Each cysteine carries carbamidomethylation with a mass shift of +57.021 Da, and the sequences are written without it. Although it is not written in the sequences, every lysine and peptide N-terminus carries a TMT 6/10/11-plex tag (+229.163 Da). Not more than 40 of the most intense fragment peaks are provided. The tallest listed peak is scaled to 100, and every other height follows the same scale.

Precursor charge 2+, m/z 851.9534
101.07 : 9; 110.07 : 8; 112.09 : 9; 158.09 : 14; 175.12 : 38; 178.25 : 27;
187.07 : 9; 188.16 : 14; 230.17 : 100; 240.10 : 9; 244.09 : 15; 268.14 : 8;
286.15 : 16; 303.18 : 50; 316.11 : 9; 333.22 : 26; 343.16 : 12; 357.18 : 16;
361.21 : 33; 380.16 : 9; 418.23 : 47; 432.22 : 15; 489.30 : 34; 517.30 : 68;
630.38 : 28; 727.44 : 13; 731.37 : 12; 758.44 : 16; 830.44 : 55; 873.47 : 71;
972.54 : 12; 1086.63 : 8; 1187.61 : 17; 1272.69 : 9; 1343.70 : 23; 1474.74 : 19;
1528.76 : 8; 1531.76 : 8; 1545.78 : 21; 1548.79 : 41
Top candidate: MGVIQDVLGEEQR
Conf.: 99%
Mods: only the fixed ones
Theoretical neutral mass: 1701.8923 Da
Mass error: -0.0 ppm
Matched intensity: 74%
From protein: Rho GTPase-activating protein 35 (ARHGAP35, Q9NRY4)
Taxon: Homo sapiens
Precursor neutral mass: 1701.892 Da
Order not shown by the fragments: L8-E10
Peak annotations: 101.07 = imm. Q, 112.09 = imm. R-NH3, 158.09 = y1-NH3, 175.12 = y1, 187.07 = int. GE, 230.17 = intact tag, 244.09 = int. QD, 286.15 = y2-NH3, 303.18 = y2, 333.22 = a1, 343.16 = int. QDV, 357.18 = int. IQD, 361.21 = b1, 418.23 = b2, 432.22 = y3, 489.30 = a3, 517.30 = b3, 630.38 = b4, 731.37 = y6, 758.44 = b5, 830.44 = y7, 873.47 = b6, 972.54 = b7

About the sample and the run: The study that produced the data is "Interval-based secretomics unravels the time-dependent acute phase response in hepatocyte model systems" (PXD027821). Sample: Homo sapiens. The sample: material: secretome (cell culture supernatant). For digestion, trypsin was used. Data acquired on Q Exactive.